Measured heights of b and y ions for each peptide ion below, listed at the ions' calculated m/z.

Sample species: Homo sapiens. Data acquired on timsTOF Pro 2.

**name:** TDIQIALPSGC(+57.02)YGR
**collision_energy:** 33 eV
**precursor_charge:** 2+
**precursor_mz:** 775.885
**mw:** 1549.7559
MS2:
* 330.166 [35] <b3>
* 395.204 [29] <y3>
* 458.225 [62] <b4>
* 555.234 [18] <y4>
* 571.309 [29] <b5>
* 612.256 [28] <y5>
* 642.346 [82] <b6>
* 699.288 [20] <y6>
* 755.430 [43] <b7>
* 796.341 [100] <y7>
* 852.483 [22] <b8>
* 909.425 [40] <y8>
* 939.515 [17] <b9>
* 980.462 [27] <y9>
* 1093.546 [21] <y10>
* 1221.604 [22] <y11>
* 1319.630 [19] <b12>

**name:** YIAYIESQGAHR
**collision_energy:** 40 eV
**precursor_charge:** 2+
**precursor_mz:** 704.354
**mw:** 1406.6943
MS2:
* 277.155 [38] <b2>
* 348.192 [58] <b3>
* 440.236 [31] <y4>
* 511.255 [42] <b4>
* 568.295 [40] <y5>
* 624.339 [9] <b5>
* 655.327 [40] <y6>
* 784.370 [72] <y7>
* 840.414 [52] <b7>
* 897.454 [100] <y8>
* 1060.517 [46] <y9>
* 1131.554 [40] <y10>
* 1244.638 [51] <y11>

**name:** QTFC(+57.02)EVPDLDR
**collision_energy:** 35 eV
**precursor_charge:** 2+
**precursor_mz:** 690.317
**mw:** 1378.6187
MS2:
* 290.146 [93] <y2>
* 377.182 [100] <b3>
* 403.230 [61] <y3>
* 615.310 [92] <y5>
* 666.255 [41] <b5>
* 714.378 [58] <y6>
* 765.324 [28] <b6>
* 843.421 [66] <y7>
* 1003.451 [28] <y8>
* 1150.520 [43] <y9>
* 1251.567 [30] <y10>

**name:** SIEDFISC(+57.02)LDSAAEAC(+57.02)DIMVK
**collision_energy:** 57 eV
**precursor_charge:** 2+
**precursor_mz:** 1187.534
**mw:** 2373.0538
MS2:
* 377.222 [100] <y3>
* 445.193 [23] <b4>
* 592.261 [30] <b5>
* 705.345 [14] <b6>
* 765.363 [34] <y6>
* 792.377 [31] <b7>
* 836.400 [50] <y7>
* 952.408 [40] <b8>
* 965.443 [29] <y8>
* 1107.517 [31] <y10>
* 1194.549 [37] <y11>
* 1309.576 [10] <y12>
* 1338.588 [18] <b12>
* 1422.660 [40] <y13>
* 1669.723 [20] <y15>

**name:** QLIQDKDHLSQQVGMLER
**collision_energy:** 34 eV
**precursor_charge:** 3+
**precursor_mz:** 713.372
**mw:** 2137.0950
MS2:
* 417.246 [76] <y3>
* 546.296 [57] <b9²⁺>
* 548.286 [92] <y4>
* 605.308 [62] <y5>
* 649.338 [100] <y11²⁺>
* 706.851 [57] <y12²⁺>
* 832.435 [18] <y7>
* 892.441 [30] <y15²⁺>
* 948.983 [67] <y16²⁺>
* 978.500 [23] <b8>
* 1047.525 [45] <y9>
* 1160.609 [69] <y10>
* 1412.695 [78] <y12>